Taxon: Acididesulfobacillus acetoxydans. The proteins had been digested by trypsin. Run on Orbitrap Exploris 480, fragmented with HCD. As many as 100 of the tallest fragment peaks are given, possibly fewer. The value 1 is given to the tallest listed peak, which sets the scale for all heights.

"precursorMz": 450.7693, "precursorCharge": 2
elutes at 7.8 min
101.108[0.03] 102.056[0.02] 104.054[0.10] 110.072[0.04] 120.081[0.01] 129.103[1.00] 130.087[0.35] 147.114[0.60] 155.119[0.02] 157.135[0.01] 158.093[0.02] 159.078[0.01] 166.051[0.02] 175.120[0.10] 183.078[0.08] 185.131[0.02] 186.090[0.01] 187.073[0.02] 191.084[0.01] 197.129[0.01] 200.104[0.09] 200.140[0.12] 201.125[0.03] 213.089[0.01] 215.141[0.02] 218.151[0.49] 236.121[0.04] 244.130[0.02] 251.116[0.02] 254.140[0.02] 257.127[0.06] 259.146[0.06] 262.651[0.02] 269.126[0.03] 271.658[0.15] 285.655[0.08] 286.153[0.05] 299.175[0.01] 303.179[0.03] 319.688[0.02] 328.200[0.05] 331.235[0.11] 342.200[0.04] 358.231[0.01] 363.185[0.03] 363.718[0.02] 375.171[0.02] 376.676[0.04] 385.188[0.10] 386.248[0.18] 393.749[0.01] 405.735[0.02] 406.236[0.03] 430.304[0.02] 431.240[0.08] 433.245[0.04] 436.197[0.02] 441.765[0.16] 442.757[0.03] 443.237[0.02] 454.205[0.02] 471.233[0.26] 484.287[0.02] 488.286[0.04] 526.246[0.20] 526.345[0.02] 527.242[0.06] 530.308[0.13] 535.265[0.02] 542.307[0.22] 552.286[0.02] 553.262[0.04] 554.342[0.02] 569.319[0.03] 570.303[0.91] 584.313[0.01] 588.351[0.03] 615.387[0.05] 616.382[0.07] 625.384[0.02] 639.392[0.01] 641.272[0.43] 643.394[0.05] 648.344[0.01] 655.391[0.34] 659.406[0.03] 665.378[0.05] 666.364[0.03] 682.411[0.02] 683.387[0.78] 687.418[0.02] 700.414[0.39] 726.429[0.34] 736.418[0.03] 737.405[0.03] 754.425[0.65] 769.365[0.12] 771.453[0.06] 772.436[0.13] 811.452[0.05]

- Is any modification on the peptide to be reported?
  Nope.

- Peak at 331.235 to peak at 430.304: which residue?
  They sit 99.069 apart, and that matches valine (V) (residue mass 99.068).

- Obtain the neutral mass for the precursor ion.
  899.524 Da, from (m/z − 1.00728) × 2.

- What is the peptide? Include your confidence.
  1) ERGQVLAK [confident, 99%]

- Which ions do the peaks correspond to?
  {"immonium K": 101.11, "a1": 102.06, "y1-H2O": 129.10, "y1-NH3": 130.09, "y1": 147.11, "internal LA-CO": 157.14, "internal GQ-CO": 158.09, "internal LA": 185.13, "internal GQ": 186.09, "y2-H2O": 200.14, "y2-NH3": 201.13, "y2": 218.15, "b4^2+": 236.12, "b2-NH3": 269.13, "b5^2+": 285.66, "b2": 286.15, "y3": 331.24, "b6^2+": 342.20, "y7^2+": 386.25, "y4": 430.30, "p-H2O^2+": 441.77, "a4": 443.24, "b4-NH3": 454.21, "b4": 471.23, "a5": 542.31, "b5-H2O": 552.29, "b5": 570.30, "y6": 615.39, "a6": 655.39, "b6-H2O": 665.38, "b6-NH3": 666.36, "b6": 683.39, "a7": 726.43, "b7-H2O": 736.42, "b7-NH3": 737.41, "b7": 754.43}

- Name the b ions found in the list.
  b2, b4, b5, b6 and b7.